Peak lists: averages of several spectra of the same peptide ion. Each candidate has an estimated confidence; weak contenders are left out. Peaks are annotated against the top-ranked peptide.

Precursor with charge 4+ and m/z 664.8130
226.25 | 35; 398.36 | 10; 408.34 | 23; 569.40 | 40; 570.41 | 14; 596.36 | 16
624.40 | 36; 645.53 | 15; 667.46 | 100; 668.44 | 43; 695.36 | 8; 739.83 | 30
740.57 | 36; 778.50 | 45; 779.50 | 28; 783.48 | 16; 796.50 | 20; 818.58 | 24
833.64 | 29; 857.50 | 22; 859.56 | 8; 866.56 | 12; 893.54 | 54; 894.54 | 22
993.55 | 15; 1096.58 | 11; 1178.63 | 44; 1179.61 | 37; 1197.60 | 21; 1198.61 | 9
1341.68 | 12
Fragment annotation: 408.34 y3 +NFK, 667.46 y5 +VC[+57.0215], 398.36 y6²⁺ +Q, 993.55 y8 +TP, 1341.68 y11 +YAN, 796.50 y13²⁺ +LH, 778.50 y19³⁺, 624.40 b4, 596.36 a4, 739.83 b11²⁺ or y12²⁺, 1178.63 y10 or b9, 668.44 y5 13C
Best hit: WHYHWASPLHYANTPQVC[+57.0215]NFK
Confidence in the match: 99%
Chemical formula: C125H166N34O30S
Calculated mass: 2655.2230 Da

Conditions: The sample derives from Zea mays. How were the ions fragmented? By HCD. Fragment masses are of low resolution, good to about 0.5 m/z.